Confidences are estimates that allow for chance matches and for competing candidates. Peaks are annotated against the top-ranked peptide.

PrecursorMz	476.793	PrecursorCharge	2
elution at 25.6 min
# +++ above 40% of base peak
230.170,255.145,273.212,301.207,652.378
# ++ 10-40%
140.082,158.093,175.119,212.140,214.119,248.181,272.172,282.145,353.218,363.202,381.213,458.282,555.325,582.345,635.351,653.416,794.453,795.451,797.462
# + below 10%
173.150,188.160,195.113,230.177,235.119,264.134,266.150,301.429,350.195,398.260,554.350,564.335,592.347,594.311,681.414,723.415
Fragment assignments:
ion	m/z
y1-NH3	158.093
y1	175.119
internal-PP	195.113
whole tag	230.170
y2-NH3	255.145
internal-PPS-H2O	264.134
y2	272.172
a1	273.212
internal-PPS	282.145
b1	301.207
internal-PPSV	381.213
b2	398.260
a4	554.350
y5	555.325
b4-H2O	564.335
b4	582.345
y6-NH3	635.351
y6	652.378
a5	653.416
b5	681.414
Sequences that fit:
- [+229.1629]-APPSVPR, probability 99%
Mods: a TMT 6/10/11-plex tag on the N-terminus; Formula: C40[13C]4H74N11[15N]O11; Backbone bonds with an ion: 5 of 6; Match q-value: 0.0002; Organism: Mus musculus

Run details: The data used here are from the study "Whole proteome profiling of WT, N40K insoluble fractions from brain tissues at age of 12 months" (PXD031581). This one is from Mus musculus. Recorded for this sample: run type: fraction series; material: hippocampus; time: 12 months of age; extract: RIPA-insoluble fraction (8 M urea, 2% SDS); tmt mix: wild type and N40K transgenic; fraction: 36. The proteins were cleaved with trypsin. MS2 spectra: HCD, acquired on Q Exactive HF.